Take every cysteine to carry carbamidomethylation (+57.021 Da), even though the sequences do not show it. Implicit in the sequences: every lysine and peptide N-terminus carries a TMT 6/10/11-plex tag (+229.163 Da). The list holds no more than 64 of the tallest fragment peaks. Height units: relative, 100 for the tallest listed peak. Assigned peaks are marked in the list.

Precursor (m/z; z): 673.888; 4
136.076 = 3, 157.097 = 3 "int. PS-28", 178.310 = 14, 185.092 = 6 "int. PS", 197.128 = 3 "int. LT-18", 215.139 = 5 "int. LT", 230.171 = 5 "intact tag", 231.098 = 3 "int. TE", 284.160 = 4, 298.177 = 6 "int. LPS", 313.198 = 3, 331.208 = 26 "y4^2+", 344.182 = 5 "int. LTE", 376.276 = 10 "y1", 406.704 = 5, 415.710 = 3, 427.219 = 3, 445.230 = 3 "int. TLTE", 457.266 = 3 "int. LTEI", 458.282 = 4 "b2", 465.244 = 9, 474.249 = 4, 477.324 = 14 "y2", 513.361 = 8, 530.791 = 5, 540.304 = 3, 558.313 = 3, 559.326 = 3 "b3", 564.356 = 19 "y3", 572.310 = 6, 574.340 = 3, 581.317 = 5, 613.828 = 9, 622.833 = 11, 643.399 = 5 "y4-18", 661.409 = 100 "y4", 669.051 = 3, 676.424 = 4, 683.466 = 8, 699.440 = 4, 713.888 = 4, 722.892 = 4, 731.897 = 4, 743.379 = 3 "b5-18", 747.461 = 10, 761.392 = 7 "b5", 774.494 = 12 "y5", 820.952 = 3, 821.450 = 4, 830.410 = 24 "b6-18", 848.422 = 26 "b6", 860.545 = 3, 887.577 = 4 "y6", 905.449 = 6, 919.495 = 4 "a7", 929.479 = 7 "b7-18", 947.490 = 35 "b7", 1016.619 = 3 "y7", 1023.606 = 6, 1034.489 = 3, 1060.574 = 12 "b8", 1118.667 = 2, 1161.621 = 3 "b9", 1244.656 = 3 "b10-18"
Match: IDTDSSVLTTVTLTEILPSTK, probability 99%
Modifications: only the fixed ones
Formula: C113[13C]8H208N24[15N]2O41
Calculated mass: 2691.5199 Da
Bond coverage: 14 of 20
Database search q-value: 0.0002
Measured neutral mass: 2691.523 Da
Residues whose order the peaks leave open: I1-D2, D4-S5, T10-T14

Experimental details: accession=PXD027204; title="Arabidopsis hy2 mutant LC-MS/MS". Sample: Arabidopsis thaliana. Experimental condition: strain: Col-4; material: seedlings; genotype: wild type; medium: half-strength Murashige and Skoog, 1% sucrose, agar; fraction: 5. Proteolysis was carried out with trypsin. Acquisition details: instrument Orbitrap Fusion Lumos, fragmentation HCD.